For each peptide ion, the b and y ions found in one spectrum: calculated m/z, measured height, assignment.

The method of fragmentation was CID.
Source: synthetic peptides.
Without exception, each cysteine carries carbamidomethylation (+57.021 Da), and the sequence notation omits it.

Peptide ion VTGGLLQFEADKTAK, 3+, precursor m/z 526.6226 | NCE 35
147.113 -> 0.01 y1
160.102 -> 0.06 y3^2+
201.123 -> 27.34 b2
218.150 -> 0.14 y2
224.150 -> 2.33 y4^2+
258.145 -> 0.31 b3
281.663 -> 0.05 y5^2+
315.166 -> 0.70 b4
317.182 -> 0.76 y6^2+
319.198 -> 0.80 y3
381.703 -> 0.83 y7^2+
428.250 -> 2.19 b5
447.293 -> 2.46 y4
455.237 -> 2.30 y8^2+
519.267 -> 1.80 y9^2+
541.334 -> 0.88 b6
562.320 -> 0.80 y5
575.809 -> 11.53 y10^2+
630.335 -> 0.22 b12^2+
632.351 -> 4.53 y11^2+
633.357 -> 2.83 y6
660.862 -> 13.59 y12^2+
669.393 -> 0.72 b7
680.859 -> 2.84 b13^2+
689.372 -> 2.54 y13^2+
716.378 -> 0.79 b14^2+
739.896 -> 100.00 y14^2+
762.399 -> 1.36 y7
816.461 -> 0.33 b8
909.468 -> 1.68 y8
945.504 -> 0.08 b9
1016.541 -> 0.04 b10
1037.526 -> 0.57 y9
1131.568 -> 0.76 b11
1150.610 -> 0.08 y10
1360.711 -> 0.07 b13

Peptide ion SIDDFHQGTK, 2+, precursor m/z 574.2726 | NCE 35
201.123 -> 15.81 b2
248.160 -> 2.01 y2
285.653 -> 0.72 y5^2+
305.182 -> 11.42 y3
316.150 -> 6.79 b3
358.156 -> 0.13 b6^2+
359.188 -> 5.90 y6^2+
416.701 -> 13.94 y7^2+
422.185 -> 0.40 b7^2+
431.177 -> 10.88 b4
433.241 -> 20.51 y4
450.696 -> 0.09 b8^2+
474.215 -> 73.97 y8^2+
501.220 -> 0.20 b9^2+
530.757 -> 7.88 y9^2+
570.299 -> 0.90 y5
578.246 -> 0.15 b5
715.305 -> 17.26 b6
717.368 -> 31.91 y6
832.395 -> 27.51 y7
843.363 -> 14.69 b7
900.385 -> 2.78 b8
947.422 -> 100.00 y8
1001.432 -> 7.78 b9
1060.506 -> 0.25 y9

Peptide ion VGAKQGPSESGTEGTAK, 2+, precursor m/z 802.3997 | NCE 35
228.134 -> 0.48 b3
319.198 -> 3.99 y3
356.229 -> 8.01 b4
363.201 -> 0.28 b8^2+
376.219 -> 13.79 y4
471.238 -> 0.26 b10^2+
483.722 -> 0.61 y10^2+
484.288 -> 27.34 b5
499.749 -> 1.51 b11^2+
505.262 -> 4.21 y5
532.249 -> 0.85 y11^2+
541.309 -> 9.61 b6
550.273 -> 0.84 b12^2+
606.309 -> 4.03 y6
614.794 -> 1.35 b13^2+
624.789 -> 1.78 y13^2+
638.362 -> 0.73 b7
643.305 -> 1.84 b14^2+
663.331 -> 10.59 y7
688.836 -> 13.61 y14^2+
693.828 -> 1.73 b15^2+
724.355 -> 17.25 y15^2+
725.394 -> 7.31 b8
729.347 -> 5.20 b16^2+
750.363 -> 30.59 y8
752.866 -> 18.48 y16^2+
854.437 -> 14.93 b9
879.405 -> 5.08 y9
941.469 -> 5.28 b10
966.437 -> 2.24 y10
998.490 -> 2.89 b11
1063.490 -> 45.00 y11
1099.538 -> 5.22 b12
1120.512 -> 100.00 y12
1228.580 -> 14.45 b13
1248.570 -> 16.20 y13
1285.602 -> 3.02 b14
1376.665 -> 1.10 y14
1386.650 -> 6.82 b15
1457.687 -> 5.53 b16

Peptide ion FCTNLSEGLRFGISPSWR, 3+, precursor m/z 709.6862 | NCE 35
273.145 -> 0.17 y4^2+
308.106 -> 7.50 b2
316.661 -> 0.60 y5^2+
361.198 -> 0.70 y2
373.203 -> 0.34 y6^2+
409.154 -> 2.05 b3
448.230 -> 0.76 y3
475.248 -> 0.61 y8^2+
523.197 -> 1.92 b4
545.283 -> 5.46 y4
553.299 -> 7.57 y9^2+
589.785 -> 2.90 b10^2+
609.841 -> 2.86 y10^2+
632.315 -> 7.90 y5
636.281 -> 7.09 b5
638.352 -> 14.20 y11^2+
663.319 -> 3.19 b11^2+
691.830 -> 16.83 b12^2+
702.873 -> 3.62 y12^2+
723.313 -> 1.38 b6
745.399 -> 2.54 y6
746.389 -> 36.77 y13^2+
748.372 -> 5.73 b13^2+
791.888 -> 3.80 b14^2+
802.931 -> 9.35 y14^2+
840.414 -> 1.43 b15^2+
852.356 -> 1.23 b7
859.952 -> 20.24 y15^2+
883.930 -> 1.39 b16^2+
909.377 -> 1.37 b8
910.476 -> 100.00 y16^2+
949.489 -> 8.15 y8
976.970 -> 0.87 b17^2+
990.491 -> 7.13 y17^2+
1022.461 -> 2.22 b9
1105.590 -> 0.64 y9
1178.562 -> 0.37 b10
1218.674 -> 0.16 y10
1275.696 -> 0.07 y11
1325.631 -> 0.05 b11
1382.652 -> 0.15 b12
1604.854 -> 0.05 y14

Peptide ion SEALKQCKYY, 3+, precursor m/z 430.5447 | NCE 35
182.081 -> 2.18 y1
217.082 -> 37.04 b2
237.123 -> 0.03 y3^2+
265.153 -> 0.10 b5^2+
288.119 -> 4.71 b3
317.139 -> 0.23 y4^2+
329.182 -> 0.32 b6^2+
345.145 -> 2.73 y2
381.168 -> 1.66 y5^2+
401.203 -> 1.73 b4
409.197 -> 9.86 b7^2+
445.215 -> 11.15 y6^2+
473.239 -> 0.79 y3
473.245 -> 0.79 b8^2+
529.298 -> 2.67 b5
537.276 -> 100.00 y8^2+
554.776 -> 4.30 b9^2+
601.797 -> 13.99 y9^2+
633.270 -> 1.69 y4
657.357 -> 0.10 b6
761.329 -> 1.34 y5
817.387 -> 0.06 b7
889.424 -> 0.49 y6
945.482 -> 0.01 b8

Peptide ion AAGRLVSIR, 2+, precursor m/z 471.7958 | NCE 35
143.081 -> 5.61 b2
175.119 -> 71.68 y1
200.103 -> 6.29 b3
235.148 -> 1.18 b5^2+
288.203 -> 6.87 y2
294.197 -> 3.04 y5^2+
328.198 -> 5.24 b7^2+
356.204 -> 32.71 b4
372.248 -> 6.61 y6^2+
375.235 -> 51.22 y3
384.740 -> 2.81 b8^2+
400.759 -> 12.99 y7^2+
436.277 -> 8.62 y8^2+
474.303 -> 4.71 y4
568.357 -> 40.82 b6
587.388 -> 83.69 y5
655.389 -> 38.67 b7
743.489 -> 1.11 y6
768.473 -> 100.00 b8
800.510 -> 0.36 y7

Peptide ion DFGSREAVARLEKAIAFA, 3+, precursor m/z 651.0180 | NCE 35
237.123 -> 10.00 y2
263.103 -> 1.10 b2
282.132 -> 0.07 b5^2+
308.160 -> 1.35 y3
320.124 -> 0.22 b3
375.213 -> 0.81 y7^2+
382.172 -> 0.43 b7^2+
407.156 -> 0.09 b4
421.245 -> 0.83 y4
431.706 -> 0.80 b8^2+
431.755 -> 0.80 y8^2+
467.225 -> 0.96 b9^2+
492.282 -> 0.36 y5
545.275 -> 12.73 b10^2+
545.324 -> 12.73 y10^2+
563.257 -> 54.69 b5
594.859 -> 2.13 y11^2+
601.817 -> 3.67 b11^2+
620.377 -> 2.40 y6
630.377 -> 5.35 y12^2+
666.339 -> 27.83 b12^2+
692.300 -> 5.30 b6
694.898 -> 1.30 y13^2+
730.386 -> 20.09 b13^2+
749.419 -> 0.72 y7
763.337 -> 2.33 b7
765.905 -> 30.95 b14^2+
772.949 -> 0.56 y14^2+
816.465 -> 1.25 y15^2+
822.447 -> 58.56 b15^2+
844.976 -> 5.21 y16^2+
857.965 -> 100.00 b16^2+
862.405 -> 3.19 b8
862.503 -> 3.19 y8
918.510 -> 0.35 y17^2+
931.500 -> 4.18 b17^2+
933.442 -> 0.88 b9
1018.604 -> 0.15 y9
1089.544 -> 0.13 b10
1089.641 -> 0.13 y10
1188.710 -> 0.13 y11
1202.628 -> 0.08 b11
1331.670 -> 0.02 b12

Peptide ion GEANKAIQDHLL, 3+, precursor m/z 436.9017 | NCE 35
132.102 -> 0.49 y1
187.071 -> 9.47 b2
191.626 -> 0.01 y3^2+
245.186 -> 0.42 y2
249.140 -> 0.09 y4^2+
258.108 -> 0.98 b3
286.145 -> 0.57 b6^2+
313.169 -> 2.15 y5^2+
342.687 -> 2.52 b7^2+
369.711 -> 1.70 y6^2+
372.151 -> 0.48 b4
382.245 -> 0.58 y3
405.229 -> 0.72 y7^2+
406.717 -> 2.00 b8^2+
464.230 -> 0.17 b9^2+
469.277 -> 1.12 y8^2+
497.272 -> 3.83 y4
500.246 -> 0.68 b5
526.298 -> 9.09 y9^2+
532.760 -> 0.99 b10^2+
561.817 -> 100.00 y10^2+
571.283 -> 3.22 b6
589.302 -> 3.85 b11^2+
625.330 -> 7.47 y5
626.338 -> 2.51 y11^2+
684.367 -> 1.19 b7
738.414 -> 0.49 y6
809.452 -> 0.28 y7
812.426 -> 0.02 b8
937.547 -> 0.03 y8